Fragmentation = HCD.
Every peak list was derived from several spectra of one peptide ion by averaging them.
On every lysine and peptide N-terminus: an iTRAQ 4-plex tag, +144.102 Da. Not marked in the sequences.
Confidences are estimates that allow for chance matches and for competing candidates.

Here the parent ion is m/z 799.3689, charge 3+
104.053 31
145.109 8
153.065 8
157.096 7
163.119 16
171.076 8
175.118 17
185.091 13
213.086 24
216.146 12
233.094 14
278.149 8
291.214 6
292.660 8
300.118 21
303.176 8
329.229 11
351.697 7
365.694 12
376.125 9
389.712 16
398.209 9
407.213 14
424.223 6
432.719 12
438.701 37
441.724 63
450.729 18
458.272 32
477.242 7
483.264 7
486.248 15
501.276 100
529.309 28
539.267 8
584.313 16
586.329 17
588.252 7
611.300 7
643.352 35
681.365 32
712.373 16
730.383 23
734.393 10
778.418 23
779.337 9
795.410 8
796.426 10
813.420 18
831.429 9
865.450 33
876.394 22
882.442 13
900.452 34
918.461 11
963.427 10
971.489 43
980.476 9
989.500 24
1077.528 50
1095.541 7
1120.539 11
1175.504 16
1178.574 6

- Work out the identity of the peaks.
  y1 +R at 175.118; y2 +Q at 303.176; y4 +PT at 501.276; y6 +PT(ph) at 779.337; y7 +P at 876.394; y7^2 at 438.701; y8 +S at 963.427; y10 +PD at 1175.504; y10^2 at 588.252; b1 +A at 216.146; b2 +L at 329.229; b3 +E at 458.272; b4 +A at 529.309; b5 +G at 586.329; b6 +G at 643.352; b7 +S at 730.383; b8 +T at 831.429; b9 +S at 918.461; b10 +A at 989.500; b11 +M at 1120.539; y4-H2O at 483.264; y5-H3PO4 at 584.313; y5-H3PO4^2 at 292.660; y6-H3PO4 at 681.365; y7-H3PO4 at 778.418; y7-H3PO4^2 at 389.712; y8-H3PO4 at 865.450; y9-H3PO4 at 980.476; y10-H3PO4 at 1077.528; y10-H3PO4^2 at 539.267; y11-H3PO4 at 1178.574; b7-H2O at 712.373; b8-H2O at 813.420; b9-H2O at 900.452; b10-H2O at 971.489; int SP-CO at 157.096; int SP at 185.091; int PD at 213.086; int MT at 233.094; int PDS at 300.118; int PPT(ph) at 376.125; imm(M) at 104.053; tag ion at 145.109

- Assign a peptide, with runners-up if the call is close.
  ALEAGGSTSAMTPDSPPT(ph)PTQR
Assignment confidence: 98%
Competing matches: n/a

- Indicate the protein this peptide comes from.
  Interferon gamma receptor 1 (Ifngr1, P15261), residues 356 to 377.

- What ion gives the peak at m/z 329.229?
  Ion b2 is the peak at m/z 329.229: the first 2 residues (AL), charge 1+.